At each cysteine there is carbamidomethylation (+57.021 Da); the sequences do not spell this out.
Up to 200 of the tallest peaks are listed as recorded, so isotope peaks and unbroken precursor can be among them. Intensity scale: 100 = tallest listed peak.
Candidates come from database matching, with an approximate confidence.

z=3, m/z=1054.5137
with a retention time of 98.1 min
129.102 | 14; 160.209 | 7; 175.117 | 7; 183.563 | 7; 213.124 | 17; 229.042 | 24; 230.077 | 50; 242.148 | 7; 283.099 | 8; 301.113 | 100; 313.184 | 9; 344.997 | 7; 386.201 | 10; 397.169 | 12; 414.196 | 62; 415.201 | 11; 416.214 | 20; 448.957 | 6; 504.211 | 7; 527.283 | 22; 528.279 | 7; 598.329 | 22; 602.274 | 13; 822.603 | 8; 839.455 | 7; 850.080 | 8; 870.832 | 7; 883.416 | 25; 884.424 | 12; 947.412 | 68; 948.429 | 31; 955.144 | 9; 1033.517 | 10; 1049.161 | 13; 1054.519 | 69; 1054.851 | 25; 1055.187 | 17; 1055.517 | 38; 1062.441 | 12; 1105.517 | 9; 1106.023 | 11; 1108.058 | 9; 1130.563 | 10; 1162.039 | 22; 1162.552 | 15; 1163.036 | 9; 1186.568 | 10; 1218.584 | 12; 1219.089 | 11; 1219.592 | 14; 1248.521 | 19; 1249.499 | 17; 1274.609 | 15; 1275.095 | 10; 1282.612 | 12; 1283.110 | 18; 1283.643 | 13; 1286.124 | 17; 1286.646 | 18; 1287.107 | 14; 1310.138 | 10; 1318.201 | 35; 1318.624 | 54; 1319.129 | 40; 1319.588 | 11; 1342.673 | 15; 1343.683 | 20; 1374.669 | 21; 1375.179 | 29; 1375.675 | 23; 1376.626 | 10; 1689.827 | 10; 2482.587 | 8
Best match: DNALLAQLIQDKLDAYKADDPTM(+15.99)GEGPDK (99%)
Molecular formula: C135H217N35O50S
Calculated monoisotopic mass: 3160.5234 Da
Precursor error: -1.3 ppm
Backbone bonds with an ion: 12 of 28
Protein: Syntaxin-binding protein 1 (STXBP1, P61764)
Protein positions: 197-225
Taxon: Homo sapiens
Annotation:
  129.10 y1-H2O
  230.08 b2
  242.15 int. QL
  283.10 b3-H2O
  301.11 b3
  313.18 int. LAQ
  386.20 a4
  397.17 b4-NH3
  414.20 b4
  415.20 b4 M+1
  416.21 y4
  527.28 b5
  602.27 y6
  839.46 b8
  883.42 y9-CH4SO
  884.42 y9-CH4SO M+1
  947.41 y9
  1054.52 parent(3+)
  1054.85 parent(3+) M+1
  1055.19 parent(3+) M+2
  1055.52 parent(3+) M+3
  1062.44 y10
  1108.06 b20(2+)
  1162.04 y21(2+)
  1218.58 y22(2+)
  1219.09 y22(2+) M+1
  1219.59 y22(2+) M+2
  1248.52 y12
  1282.61 y23(2+)
  1283.11 y23(2+) M+1
  1342.67 y25-CH4SO(2+)
  1374.67 y25(2+)
  1375.18 y25(2+) M+1
  1375.68 y25(2+) M+2

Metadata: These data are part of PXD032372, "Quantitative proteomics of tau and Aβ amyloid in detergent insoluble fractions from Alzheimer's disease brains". The sample analysed here came from Homo sapiens. Experimental condition: material: frontal cortex; clinical group: Alzheimer's disease. The protease here was trypsin. Precursors were fragmented using HCD; instrument: Orbitrap Eclipse.